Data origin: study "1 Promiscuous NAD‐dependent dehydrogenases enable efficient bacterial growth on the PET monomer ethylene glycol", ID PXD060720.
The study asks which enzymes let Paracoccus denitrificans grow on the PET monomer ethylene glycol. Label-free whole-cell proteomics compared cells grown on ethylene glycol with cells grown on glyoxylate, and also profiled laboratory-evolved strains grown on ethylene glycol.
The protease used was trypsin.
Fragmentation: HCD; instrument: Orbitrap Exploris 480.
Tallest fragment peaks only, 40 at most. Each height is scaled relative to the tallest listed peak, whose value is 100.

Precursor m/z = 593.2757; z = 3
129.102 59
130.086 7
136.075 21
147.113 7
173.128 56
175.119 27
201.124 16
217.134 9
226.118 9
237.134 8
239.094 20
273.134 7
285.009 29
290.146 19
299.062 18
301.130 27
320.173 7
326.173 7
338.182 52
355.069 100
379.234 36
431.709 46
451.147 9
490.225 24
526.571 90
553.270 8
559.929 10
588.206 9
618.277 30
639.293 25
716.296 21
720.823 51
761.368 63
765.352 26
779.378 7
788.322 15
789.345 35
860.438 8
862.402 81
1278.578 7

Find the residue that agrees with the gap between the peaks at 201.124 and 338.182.
The residue matching the gap of 137.058 is histidine (H), residue mass 137.059.

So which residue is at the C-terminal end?
Arginine (R)

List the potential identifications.
TVHYGDDKPFQAEDR
Confidence: 99%

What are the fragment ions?
526.57 (y13^3+); 862.40 (y7); 173.13 (a2); 338.18 (b3); 720.82 (y12^2+); 431.71 (y7^2+); 789.35 (y13^2+); 618.28 (y5); 175.12 (y1); 301.13 (y5-17^2+); 765.35 (y6); 639.29 (y11^2+); 490.23 (y4); 136.08 (imm(Y)); 290.15 (y2); 201.12 (b2); 788.32 (b7); 451.15 (internal YGDD); 553.27 (y9^2+); 237.13 (internal VH); 320.17 (b3-18)